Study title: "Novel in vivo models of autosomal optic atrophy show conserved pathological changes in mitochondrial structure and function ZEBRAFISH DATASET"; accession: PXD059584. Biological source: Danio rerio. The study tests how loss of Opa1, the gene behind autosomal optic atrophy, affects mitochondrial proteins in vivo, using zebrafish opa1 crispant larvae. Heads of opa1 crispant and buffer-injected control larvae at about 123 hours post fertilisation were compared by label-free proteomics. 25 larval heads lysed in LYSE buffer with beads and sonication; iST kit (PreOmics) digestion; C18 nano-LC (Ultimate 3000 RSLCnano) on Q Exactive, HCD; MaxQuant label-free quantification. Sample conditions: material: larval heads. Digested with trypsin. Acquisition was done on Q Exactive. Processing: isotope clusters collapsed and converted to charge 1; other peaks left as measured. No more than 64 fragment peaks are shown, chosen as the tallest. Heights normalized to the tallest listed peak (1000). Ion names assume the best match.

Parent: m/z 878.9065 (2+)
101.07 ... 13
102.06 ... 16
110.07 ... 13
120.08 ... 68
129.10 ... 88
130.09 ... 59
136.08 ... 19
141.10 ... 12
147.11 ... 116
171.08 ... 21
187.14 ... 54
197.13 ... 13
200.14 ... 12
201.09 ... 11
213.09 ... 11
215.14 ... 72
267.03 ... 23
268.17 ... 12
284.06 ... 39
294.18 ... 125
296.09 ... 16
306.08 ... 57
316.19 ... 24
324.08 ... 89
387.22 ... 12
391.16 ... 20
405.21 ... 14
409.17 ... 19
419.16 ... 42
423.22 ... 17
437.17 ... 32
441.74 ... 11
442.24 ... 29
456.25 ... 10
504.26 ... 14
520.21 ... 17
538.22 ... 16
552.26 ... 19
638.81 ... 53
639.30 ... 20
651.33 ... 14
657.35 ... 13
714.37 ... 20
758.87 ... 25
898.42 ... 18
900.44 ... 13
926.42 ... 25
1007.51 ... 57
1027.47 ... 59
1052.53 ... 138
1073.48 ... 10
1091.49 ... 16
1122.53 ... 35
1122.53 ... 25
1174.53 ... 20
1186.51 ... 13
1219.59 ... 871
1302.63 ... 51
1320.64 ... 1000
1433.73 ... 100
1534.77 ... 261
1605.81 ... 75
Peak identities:
y1 +K: 147.11
y2 +F: 294.18
y3 +E: 423.22
y4 +E: 552.26
y5 +V: 651.33
y8 +EAR: 1007.51
y8(2+): 504.26
y9 +D: 1122.53
y10 +P: 1219.59
y11 +T: 1320.64
y12 +I: 1433.73
y13 +T: 1534.77
y14 +A: 1605.81
b3 +C(triox)AT: 324.08
b4 +I: 437.17
b5 +T: 538.22
y1-18: 129.10
y1-17: 130.09
y3-18: 405.21
y11-18: 1302.63
y13-18(2+): 758.87
b3-18: 306.08
b4-18: 419.16
b5-18: 520.21
a3: 296.09
a4: 409.17
int. TI-28: 187.14
int. TI-18: 197.13
int. EA: 201.09
int. PD: 213.09
int. TI: 215.14
int. TIT: 316.19
int. ATIT: 387.22
Imm-E: 102.06
Imm-F: 120.08
Putative peptide: C(triox)ATITPDEARVEEFK - 90%
Elemental formula: C73H117N19O29S; Calculated mass: 1755.7985 Da; Precursor error: -0.0 ppm; Bond coverage: 12 of 14; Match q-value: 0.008; From protein: Isocitrate dehydrogenase [NADP] (idh2, Q7ZUP6); Taxon: Danio rerio; Neutral mass: 1755.798 Da; Order not shown by the fragments: E8-R10